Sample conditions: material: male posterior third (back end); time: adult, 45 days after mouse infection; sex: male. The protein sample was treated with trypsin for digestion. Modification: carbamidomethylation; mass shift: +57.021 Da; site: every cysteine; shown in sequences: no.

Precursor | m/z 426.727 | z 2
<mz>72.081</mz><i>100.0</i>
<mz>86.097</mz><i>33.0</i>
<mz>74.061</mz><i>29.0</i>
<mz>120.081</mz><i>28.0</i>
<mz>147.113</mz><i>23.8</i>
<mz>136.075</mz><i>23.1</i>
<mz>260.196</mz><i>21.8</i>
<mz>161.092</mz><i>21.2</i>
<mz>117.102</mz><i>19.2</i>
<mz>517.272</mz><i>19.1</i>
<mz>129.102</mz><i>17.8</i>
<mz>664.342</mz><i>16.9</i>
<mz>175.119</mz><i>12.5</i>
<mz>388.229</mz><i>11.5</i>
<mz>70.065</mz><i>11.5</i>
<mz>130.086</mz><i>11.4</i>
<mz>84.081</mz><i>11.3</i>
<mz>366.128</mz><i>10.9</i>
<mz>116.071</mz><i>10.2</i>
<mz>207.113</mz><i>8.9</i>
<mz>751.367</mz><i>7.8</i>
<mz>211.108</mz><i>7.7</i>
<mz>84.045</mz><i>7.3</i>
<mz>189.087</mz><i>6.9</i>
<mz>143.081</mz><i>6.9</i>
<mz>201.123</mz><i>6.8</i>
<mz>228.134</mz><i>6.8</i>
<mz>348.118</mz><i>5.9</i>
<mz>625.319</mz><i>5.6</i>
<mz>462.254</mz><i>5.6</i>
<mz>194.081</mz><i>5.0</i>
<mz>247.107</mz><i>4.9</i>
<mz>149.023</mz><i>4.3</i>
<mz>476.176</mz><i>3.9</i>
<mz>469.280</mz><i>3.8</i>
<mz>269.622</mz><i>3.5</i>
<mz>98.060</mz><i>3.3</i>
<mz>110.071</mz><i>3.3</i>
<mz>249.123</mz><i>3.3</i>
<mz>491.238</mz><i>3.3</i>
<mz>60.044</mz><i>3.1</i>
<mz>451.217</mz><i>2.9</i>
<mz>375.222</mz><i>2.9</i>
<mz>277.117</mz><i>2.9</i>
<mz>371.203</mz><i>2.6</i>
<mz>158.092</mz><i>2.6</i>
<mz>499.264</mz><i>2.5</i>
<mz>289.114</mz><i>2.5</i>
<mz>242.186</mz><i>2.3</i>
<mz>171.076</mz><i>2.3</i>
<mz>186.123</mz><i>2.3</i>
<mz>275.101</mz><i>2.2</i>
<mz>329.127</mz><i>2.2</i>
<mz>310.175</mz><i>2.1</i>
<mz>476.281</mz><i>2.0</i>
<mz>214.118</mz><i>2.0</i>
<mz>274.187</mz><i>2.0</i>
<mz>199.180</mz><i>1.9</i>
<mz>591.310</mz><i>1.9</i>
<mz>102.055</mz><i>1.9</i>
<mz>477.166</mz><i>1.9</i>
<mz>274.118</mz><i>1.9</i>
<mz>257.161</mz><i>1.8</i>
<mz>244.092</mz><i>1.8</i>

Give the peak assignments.
72.08 = imm(V), 86.10 = imm(L/I), 147.11 = y1, 136.08 = imm(Y), 260.20 = y2, 129.10 = y1-18, 130.09 = y1-17, 84.08 = imm(K-17), 366.13 = internal YSD, 211.11 = b2-17, 84.05 = imm(Q-17), 228.13 = b2, 348.12 = internal YSD-18, 625.32 = y5, 462.25 = y4, 60.04 = imm(S), 375.22 = y3, 242.19 = y2-18

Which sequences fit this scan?
VQYSDIK
Est. probability: 99%
Next best: nothing close

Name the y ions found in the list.
y1, y2, y3, y4 and y5.

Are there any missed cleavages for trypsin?
None were missed.

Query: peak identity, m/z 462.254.
m/z 462.254 is assigned as y4, that is, the last 4 residues (SDIK), charge 1+.